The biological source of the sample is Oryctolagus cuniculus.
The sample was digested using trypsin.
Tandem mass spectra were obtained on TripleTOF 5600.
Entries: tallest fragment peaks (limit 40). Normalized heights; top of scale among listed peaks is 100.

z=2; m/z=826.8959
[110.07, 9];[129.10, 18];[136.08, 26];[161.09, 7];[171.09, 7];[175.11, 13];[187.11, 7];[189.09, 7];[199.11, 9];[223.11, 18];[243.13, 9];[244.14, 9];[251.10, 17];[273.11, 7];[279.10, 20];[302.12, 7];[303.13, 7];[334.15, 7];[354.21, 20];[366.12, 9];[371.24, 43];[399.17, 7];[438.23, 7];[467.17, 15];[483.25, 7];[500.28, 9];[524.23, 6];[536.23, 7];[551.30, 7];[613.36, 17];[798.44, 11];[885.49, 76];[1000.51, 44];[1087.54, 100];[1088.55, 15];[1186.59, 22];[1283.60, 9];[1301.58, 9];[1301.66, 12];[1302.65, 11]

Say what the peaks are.
* 1087.54 = y10
* 885.49 = y8
* 1000.51 = y9
* 371.24 = y3
* 136.08 = immonium Y
* 1186.59 = y11
* 354.21 = y3-NH3
* 279.10 = int(YD)
* 223.11 = int(SY-CO)
* 613.36 = y5
* 251.10 = int(SY)
* 467.17 = b4
* 798.44 = y7
* 243.13 = int(LE)
* 500.28 = y4
* 1283.60 = y12-H2O
* 483.25 = y4-NH3
* 161.09 = a2
* 187.11 = int(VS)
* 189.09 = b2

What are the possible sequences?
1) TSYDVSDSGQLEPVR, secure, 99%